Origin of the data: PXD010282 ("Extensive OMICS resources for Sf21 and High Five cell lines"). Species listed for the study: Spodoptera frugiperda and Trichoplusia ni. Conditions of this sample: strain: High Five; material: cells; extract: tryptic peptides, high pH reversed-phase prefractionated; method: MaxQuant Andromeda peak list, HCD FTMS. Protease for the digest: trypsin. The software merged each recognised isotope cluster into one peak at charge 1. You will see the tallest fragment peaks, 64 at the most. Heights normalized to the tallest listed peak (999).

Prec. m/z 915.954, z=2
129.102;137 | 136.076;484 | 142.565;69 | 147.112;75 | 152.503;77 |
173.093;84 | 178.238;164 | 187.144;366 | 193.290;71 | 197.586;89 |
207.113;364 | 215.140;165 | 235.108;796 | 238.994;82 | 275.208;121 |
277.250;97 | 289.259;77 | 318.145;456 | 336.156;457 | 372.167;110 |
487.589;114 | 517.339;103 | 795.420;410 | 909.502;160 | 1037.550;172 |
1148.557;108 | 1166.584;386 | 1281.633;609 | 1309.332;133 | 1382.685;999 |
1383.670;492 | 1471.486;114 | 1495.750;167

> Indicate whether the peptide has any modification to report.
None.

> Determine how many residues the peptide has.
15 residues.

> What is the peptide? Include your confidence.
1. YATLTDEEIYDELKK (firm, 99%)

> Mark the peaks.
129.102: y1-H2O | 136.076: Y immonium | 147.112: y1 | 173.093: internal AT | 187.144: internal TL-CO | 207.113: a2 | 215.140: internal TL | 235.108: b2 | 275.208: y2 | 318.145: b3-H2O | 336.156: b3 | 517.339: y4 | 795.420: y6 | 1037.550: y8 | 1166.584: y9 | 1281.633: y10 | 1382.685: y11 | 1495.750: y12

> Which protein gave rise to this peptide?
non-specific serine/threonine protein kinase (LOC113505822, A0A7E5WUE4, Trichoplusia ni), residues 198 to 212.

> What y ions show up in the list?
y1, y2, y4, y6, y8, y9, y10, y11 and y12.